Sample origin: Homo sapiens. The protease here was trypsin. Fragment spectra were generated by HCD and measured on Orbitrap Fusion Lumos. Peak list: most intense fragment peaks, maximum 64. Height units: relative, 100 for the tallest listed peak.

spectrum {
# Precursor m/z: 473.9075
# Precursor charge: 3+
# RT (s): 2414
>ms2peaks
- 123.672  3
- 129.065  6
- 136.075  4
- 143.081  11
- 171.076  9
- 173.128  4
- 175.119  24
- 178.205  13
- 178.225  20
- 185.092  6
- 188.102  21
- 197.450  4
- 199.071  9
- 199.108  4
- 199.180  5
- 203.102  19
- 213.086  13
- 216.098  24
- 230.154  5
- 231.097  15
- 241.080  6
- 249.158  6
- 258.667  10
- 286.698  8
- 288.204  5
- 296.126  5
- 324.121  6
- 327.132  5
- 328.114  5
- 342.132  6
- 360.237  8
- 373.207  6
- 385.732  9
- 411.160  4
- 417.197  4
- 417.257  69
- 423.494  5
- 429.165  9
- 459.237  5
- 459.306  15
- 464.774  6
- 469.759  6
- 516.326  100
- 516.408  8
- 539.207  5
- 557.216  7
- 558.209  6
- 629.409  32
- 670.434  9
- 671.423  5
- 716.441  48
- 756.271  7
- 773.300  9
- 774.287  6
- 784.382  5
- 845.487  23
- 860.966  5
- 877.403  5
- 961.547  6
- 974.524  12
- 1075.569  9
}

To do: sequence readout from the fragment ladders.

Precursor m/z = 473.9075, charge = 3+, neutral mass = 1418.701 Da.

y ions, from the C-terminus, starting at water plus a proton (19.018):
y1 175.119: +156.101 = R
y? 417.257: +242.138 = a mass that would fit E + L/I, or K + N
y? 516.326: +99.069 = V
y? 629.409: +113.083 = L/I
y? 716.441: +87.032 = S
y? 845.487: +129.046 = E
y? 974.524: +129.037 = E
y? 1075.569: +101.045 = T
MH+ - last y ion: 344.14 = a gap (residues unknown)

Sequence with mass gaps: [gap 344.14]TEESLV[gap 242.138]R. Each L may be isoleucine.

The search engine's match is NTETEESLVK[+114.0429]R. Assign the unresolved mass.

344.14: NTE, 344.133 by calculation
242.138: K[+114.0429], 242.138 by calculation
Its calculated mass is 1418.700 Da, and the precursor gives 1418.701.

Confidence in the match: 0.99
Fragment assignments: y1 = 175.119; y2 = 417.257; y3 = 516.326; y3++ = 258.667; y4 = 629.409; y5 = 716.441; y6 = 845.487; y7 = 974.524; y8 = 1075.569; b2 = 216.098; b2-NH3 = 199.071; b3-H2O = 327.132; b3-NH3 = 328.114; b4-NH3 = 429.165; b5-H2O = 557.216; b5-NH3 = 558.209; b7-H2O = 773.300; a2 = 188.102; TE-CO internal = 203.102; TE-H2O internal = 213.086; TE internal = 231.097